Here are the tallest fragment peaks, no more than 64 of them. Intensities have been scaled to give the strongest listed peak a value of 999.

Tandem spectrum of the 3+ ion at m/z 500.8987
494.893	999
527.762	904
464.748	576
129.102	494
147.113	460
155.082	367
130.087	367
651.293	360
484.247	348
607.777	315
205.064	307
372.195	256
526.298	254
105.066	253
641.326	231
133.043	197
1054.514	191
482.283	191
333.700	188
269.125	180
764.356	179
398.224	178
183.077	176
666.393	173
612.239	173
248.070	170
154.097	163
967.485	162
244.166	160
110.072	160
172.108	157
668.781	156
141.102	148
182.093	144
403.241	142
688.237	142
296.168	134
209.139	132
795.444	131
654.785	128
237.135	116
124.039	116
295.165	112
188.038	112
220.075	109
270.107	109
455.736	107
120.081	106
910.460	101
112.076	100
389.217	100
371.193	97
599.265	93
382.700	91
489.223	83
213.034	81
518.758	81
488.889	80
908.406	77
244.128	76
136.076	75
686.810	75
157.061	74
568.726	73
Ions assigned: 147.113 [y1+ +K] | 666.393 [y5+] | 333.700 [y5++] | 398.224 [y6++ +E] | 910.460 [y7+ +D] | 455.736 [y7++] | 967.485 [y8+ +G] | 484.247 [y8++] | 1054.514 [y9+ +S] | 527.762 [y9++] | 607.777 [y10++ +C[Carbamidomethyl]] | 651.293 [y11++ +S] | 686.810 [y12++ +A] | 129.102 [y1-H2O+] | 130.087 [y1-NH3+] | 389.217 [y6-H2O++] | 518.758 [y9-H2O++] | 599.265 [y10-NH3++] | 182.093 [b2-H2O+] | 183.077 [b2-NH3+] | 269.125 [b3-H2O+] | 270.107 [b3-NH3+] | 688.237 [b7-H2O+] | 568.726 [b10-H2O++] | 612.239 [b11-H2O++] | 668.781 [b12-H2O++] | 172.108 [a2+] | 494.893 [parent-H2O+++] | 220.075 [internal SC[Carbamidomethyl]-CO] | 248.070 [internal SC[Carbamidomethyl]] | 133.043 [imm C(cam)] | 136.076 [imm Y]
Peptide candidates:
- QASC[Carbamidomethyl]SGDEYRSLK 99%
Error: +4.5 ppm
From protein: Phosphoacetylglucosamine mutase (PGM3, O95394)
Protein positions: 197-209
Observed mass: 1499.674 Da

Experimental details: Sample origin: Homo sapiens. The sample: material: colorectal tissue, microdissected cells (FFPE); clinical group: adenoma. The peptides come from proteins digested with trypsin. The data were collected using HCD fragmentation.